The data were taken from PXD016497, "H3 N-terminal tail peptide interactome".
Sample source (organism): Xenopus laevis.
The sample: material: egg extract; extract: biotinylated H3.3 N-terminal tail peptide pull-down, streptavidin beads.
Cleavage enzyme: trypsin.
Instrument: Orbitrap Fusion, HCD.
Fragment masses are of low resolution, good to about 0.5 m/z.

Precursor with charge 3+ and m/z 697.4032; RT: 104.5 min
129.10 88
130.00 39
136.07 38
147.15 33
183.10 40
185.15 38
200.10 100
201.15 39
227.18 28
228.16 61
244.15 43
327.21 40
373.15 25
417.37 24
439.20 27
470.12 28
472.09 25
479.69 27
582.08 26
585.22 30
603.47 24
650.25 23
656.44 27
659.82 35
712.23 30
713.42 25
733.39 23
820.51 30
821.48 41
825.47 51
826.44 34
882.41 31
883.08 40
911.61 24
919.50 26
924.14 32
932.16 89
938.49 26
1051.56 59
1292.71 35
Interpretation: NLVNEEVLKLLIELAHSR
P(correct): 99%
Formula: C93H160N26O28
Calculated monoisotopic mass: 2089.1895 Da
Error: -0.8 ppm
Explained intensity: 43%
Cleavages seen: 9 of 17
Protein: Glucose-6-phosphate isomerase (gpi.L, A0A1L8GL32)
Residues: 57-74
Precursor neutral mass: 2089.188 Da
Assignments:
470.12: y4
712.23: y6
825.47: y7
938.49: y8
1051.56: y9
1292.71: y11
882.41: y15(2+)
932.16: y16(2+)
228.16: b2
327.21: b3
911.61: b8
244.15: y2-H2O
200.10: a2
826.44: y7 13C